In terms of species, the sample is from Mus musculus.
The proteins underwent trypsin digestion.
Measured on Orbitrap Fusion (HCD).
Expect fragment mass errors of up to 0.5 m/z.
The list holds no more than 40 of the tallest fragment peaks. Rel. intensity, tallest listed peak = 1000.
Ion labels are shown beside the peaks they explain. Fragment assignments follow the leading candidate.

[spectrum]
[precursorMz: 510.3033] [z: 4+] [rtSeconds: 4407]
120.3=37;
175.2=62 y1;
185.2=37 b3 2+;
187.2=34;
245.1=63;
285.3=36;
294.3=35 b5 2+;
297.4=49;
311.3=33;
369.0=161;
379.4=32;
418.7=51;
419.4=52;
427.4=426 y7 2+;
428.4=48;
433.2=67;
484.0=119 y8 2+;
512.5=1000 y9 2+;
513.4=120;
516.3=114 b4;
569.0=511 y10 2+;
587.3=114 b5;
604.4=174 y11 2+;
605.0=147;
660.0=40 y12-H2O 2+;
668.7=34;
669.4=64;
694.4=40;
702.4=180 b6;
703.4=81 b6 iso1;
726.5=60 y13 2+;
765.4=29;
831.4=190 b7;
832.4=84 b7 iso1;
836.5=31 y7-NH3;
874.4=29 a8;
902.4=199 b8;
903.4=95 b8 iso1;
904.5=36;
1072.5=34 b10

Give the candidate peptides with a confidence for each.
RVLFADEALGLPLAQLRR (confident, 99%)

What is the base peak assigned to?
m/z 512.5 is due to y9 2+, that is, the last 9 residues (GLPLAQLRR), charge 2+.

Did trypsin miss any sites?
Yes, 2: after R1 and R17.

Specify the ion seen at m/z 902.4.
m/z 902.4 represents b8, namely the first 8 residues (RVLFADEA), charge 1+.

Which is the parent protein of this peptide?
Protein phosphatase 1 regulatory subunit 3F (Ppp1r3f, Q9JIG4), residues 36 to 53.